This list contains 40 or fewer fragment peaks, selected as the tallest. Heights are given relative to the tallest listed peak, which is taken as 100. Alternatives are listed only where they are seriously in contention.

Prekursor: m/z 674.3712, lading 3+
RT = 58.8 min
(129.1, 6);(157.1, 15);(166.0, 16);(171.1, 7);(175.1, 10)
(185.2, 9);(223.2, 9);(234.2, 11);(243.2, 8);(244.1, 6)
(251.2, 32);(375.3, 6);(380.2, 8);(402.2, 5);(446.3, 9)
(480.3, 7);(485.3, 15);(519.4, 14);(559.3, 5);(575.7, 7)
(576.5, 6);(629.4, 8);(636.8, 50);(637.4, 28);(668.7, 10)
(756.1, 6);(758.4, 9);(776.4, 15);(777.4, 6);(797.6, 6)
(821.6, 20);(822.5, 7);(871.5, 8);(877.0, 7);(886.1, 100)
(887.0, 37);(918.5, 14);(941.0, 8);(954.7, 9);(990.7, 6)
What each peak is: 886.1 = y14^2; 636.8 = y15^3; 251.2 = b2; 821.6 = y13^2; 157.1 = y1-H2O; 519.4 = b8^2; 234.2 = b2-NH3; 668.7 = p-H2O^3; 175.1 = y1; 954.7 = y15^2; 758.4 = y6; 223.2 = a2; 380.2 = b3; 629.4 = y5; 871.5 = y7; 877.0 = y14-H2O^2; 575.7 = b9^2; 756.1 = y12^2; 402.2 = y3
Proposed sequence: IHEMIRQEILEQVLNR
Confidence in the match: near certain, 99%
Close rivals: none found
Monoisotopic mass: 2020.0888 Da | Mass error: +1.5 ppm | Matched intensity: 60% | Backbone bonds with an ion: 10 of 15 | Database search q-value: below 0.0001 | Precursor neutral mass: 2020.092 Da | Order taken from the database: I5-E8, Q12-V13, L14-N15

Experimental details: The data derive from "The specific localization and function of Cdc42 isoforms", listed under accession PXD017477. Material from Homo sapiens was analysed. Recorded for this sample: strain: HEK; material: cell lysate; extract: GFP-Trap immunoprecipitation, on-bead trypsin/LysC digest; time: 2 days after transfection. For digestion, trypsin was used. The spectra come from Orbitrap Fusion, and fragmentation was by HCD. Fragment tolerance: 0.5 m/z.